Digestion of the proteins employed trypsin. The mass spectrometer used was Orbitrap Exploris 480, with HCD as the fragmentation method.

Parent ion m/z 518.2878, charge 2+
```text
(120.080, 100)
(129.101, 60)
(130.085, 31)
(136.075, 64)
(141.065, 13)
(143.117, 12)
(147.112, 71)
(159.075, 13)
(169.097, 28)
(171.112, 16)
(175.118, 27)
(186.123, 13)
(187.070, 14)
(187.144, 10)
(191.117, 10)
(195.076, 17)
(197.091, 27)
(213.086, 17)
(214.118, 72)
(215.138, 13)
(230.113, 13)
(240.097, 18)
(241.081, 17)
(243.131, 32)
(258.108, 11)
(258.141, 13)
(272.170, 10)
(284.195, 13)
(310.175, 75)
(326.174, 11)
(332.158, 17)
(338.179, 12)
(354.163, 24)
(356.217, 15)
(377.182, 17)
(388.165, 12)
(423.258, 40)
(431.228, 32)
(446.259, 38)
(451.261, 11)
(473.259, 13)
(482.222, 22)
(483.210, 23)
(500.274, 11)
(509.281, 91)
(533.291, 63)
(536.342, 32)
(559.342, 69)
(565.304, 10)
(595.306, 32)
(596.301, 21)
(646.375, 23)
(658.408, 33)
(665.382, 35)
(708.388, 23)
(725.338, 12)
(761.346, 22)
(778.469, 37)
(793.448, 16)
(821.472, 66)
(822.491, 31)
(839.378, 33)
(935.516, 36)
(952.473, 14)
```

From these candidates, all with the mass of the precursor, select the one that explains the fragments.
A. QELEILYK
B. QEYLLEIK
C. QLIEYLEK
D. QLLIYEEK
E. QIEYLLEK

Option A.

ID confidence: 99%
Annotated peaks:
m/z 129.101: y1-H2O
m/z 130.085: y1-NH3
m/z 136.075: imm. Y
m/z 147.112: y1
m/z 230.113: a2
m/z 240.097: b2-H2O
m/z 241.081: b2-NH3
m/z 258.108: b2
m/z 310.175: y2
m/z 354.163: b3-NH3
m/z 356.217: int(LEI)
m/z 423.258: y3
m/z 482.222: b4-H2O
m/z 483.210: b4-NH3
m/z 509.281: p-H2O 2+
m/z 536.342: y4
m/z 595.306: b5-H2O
m/z 665.382: y5
m/z 708.388: b6-H2O
m/z 778.469: y6